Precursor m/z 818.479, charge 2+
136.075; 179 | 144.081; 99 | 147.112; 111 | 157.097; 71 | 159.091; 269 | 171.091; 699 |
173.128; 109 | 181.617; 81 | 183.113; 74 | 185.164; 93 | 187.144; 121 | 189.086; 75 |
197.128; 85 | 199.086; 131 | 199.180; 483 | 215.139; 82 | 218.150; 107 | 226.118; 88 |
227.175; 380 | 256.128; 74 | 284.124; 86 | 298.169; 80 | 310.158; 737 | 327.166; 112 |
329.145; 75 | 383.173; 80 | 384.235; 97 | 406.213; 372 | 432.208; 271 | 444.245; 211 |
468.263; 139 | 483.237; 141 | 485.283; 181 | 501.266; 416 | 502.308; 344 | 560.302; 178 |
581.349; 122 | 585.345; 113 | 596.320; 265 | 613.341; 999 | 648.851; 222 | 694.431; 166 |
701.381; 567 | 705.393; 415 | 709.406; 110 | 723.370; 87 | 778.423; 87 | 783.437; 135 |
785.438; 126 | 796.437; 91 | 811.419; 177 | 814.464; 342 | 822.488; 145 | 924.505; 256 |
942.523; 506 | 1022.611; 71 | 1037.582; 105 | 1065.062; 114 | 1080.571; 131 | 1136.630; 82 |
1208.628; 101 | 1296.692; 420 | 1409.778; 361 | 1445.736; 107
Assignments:
y(1) +K: 147.112
y(2) +A: 218.150
y(4) +PE: 444.245
y(5) +G: 501.266
y(7) +SL: 701.381
y(8) +I: 814.464
y(9) +Q: 942.523
y(10) +K(bio): 1296.692
y(10)²⁺: 648.851
y(11) +I: 1409.778
y(11)²⁺: 705.393
b(2) +LI: 227.175
b(4) +IK(bio): 694.431
b(5) +Q: 822.488
b(7) +IS: 1022.611
y(9)-H2O: 924.505
a(2): 199.180
GPE internal: 284.124
IIK(bio) internal: 581.349
IK(bio)Q internal: 596.320
IIK(bio)Q internal: 709.406
ID: LIIK(bio)QISLGPEAK, probability 90%
Modifications: biotinylation on K4; Elemental formula: C75H130N18O20S; Share of listed intensity explained: 43%; Bond coverage: 10 of 12; Protein: GEO09167p1 (Nph, Q9VAC4); Position in protein: 36-48; Residues whose order the peaks leave open: P10-E11

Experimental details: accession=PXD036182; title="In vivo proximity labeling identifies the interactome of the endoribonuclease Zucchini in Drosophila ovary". The sample under study is from Drosophila melanogaster. Conditions of this sample: material: ovary; extract: streptavidin-enriched biotinylated peptides. Peptides were generated by digestion with trypsin. Acquired on Orbitrap Eclipse with HCD.